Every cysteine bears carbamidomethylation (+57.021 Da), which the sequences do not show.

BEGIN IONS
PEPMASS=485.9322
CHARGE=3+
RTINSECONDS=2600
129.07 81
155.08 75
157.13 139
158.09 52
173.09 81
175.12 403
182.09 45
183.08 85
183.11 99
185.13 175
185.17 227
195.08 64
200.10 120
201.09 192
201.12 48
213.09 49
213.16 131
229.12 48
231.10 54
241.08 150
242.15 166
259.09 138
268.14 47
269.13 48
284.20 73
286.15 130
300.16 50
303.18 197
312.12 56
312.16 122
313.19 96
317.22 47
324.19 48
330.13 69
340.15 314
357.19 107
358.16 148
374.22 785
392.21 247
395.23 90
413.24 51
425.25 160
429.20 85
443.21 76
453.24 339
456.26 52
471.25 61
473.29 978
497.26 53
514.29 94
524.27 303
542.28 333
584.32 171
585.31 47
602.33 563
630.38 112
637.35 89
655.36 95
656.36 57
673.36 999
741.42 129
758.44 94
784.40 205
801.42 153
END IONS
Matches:
1. EEVLALQAEVAQR (99%)
Modified residues: none; Precursor error: +1.3 ppm; Explained intensity: 83%; Cleavages seen: 11 of 12; Taxon: Homo sapiens; Observed mass: 1454.775 Da
Identified fragments: y6 at 673.36; y4 at 473.29; y3 at 374.22; y5 at 602.33; y1 at 175.12; b4-18 at 453.24; b5 at 542.28; b3-18 at 340.15; b5-18 at 524.27; y7-18(2+) at 392.21; int. VL-28 at 185.17; y7-17 at 784.40; y2 at 303.18; int. AE at 201.09; int. LA at 185.13; y5-18 at 584.32; int. LQ at 242.15; y7 at 801.42; b2-18 at 241.08; b3 at 358.16; int. LA-28 at 157.13; b2 at 259.09; int. VL at 213.16; y2-17 at 286.15; int. QA at 200.10; y3-17 at 357.19; int. ALQ at 313.19; b6 at 655.36; a5 at 514.29; b6-18 at 637.35; int. AE-18 at 183.08; int. AE-28 at 173.09; int. VLA at 284.20; b4 at 471.25; a2 at 231.10; y4-17 at 456.26; y1-17 at 158.09; int. EVLA at 413.24; int. AEV at 300.16; int. EV-28 at 201.12; int. EV at 229.12

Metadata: This sample is of Homo sapiens origin. The digestion used trypsin. Fragmentation type: HCD.